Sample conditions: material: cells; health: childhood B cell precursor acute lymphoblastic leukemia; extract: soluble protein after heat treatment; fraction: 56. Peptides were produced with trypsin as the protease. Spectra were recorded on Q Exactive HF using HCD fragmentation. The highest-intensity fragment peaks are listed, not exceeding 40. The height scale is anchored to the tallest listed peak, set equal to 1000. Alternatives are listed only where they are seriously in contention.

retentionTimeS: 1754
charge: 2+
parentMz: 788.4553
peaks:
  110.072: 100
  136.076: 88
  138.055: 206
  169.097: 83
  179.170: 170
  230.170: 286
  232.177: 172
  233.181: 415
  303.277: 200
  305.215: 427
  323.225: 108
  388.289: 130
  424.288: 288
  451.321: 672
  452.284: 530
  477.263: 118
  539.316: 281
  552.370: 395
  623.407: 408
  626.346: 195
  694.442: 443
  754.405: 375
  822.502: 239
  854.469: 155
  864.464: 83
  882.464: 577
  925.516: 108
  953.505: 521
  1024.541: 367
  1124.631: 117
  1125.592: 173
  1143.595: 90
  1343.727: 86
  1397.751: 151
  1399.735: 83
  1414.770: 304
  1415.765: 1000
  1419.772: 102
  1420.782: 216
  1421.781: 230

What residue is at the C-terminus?
Lysine (K).

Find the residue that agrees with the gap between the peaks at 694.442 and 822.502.
Observed 128.060, residue mass 128.059, matched to glutamine (Q).

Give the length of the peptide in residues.
9 residues.

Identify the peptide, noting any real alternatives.
[+304.2071]-FSSQQAATK[+304.2071]
Estimated probability: 99%

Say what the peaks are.
451.32 y1
882.46 b5
452.28 b1
953.51 b6
694.44 y4
305.22 whole tag
623.41 y3
552.37 y2
754.41 b4
1024.54 b7
424.29 a1
539.32 b2
822.50 y5
626.35 b3
1125.59 b8
854.47 a5
1124.63 y8
864.46 b5-H2O

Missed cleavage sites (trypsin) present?
Missed cleavages: none.

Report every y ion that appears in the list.
y1, y2, y3, y4, y5 and y8.

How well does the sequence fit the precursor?
m/z calculated: 788.4530. Resulting error: +3.0 ppm.

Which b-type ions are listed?
b1, b2, b3, b4, b5, b6, b7 and b8.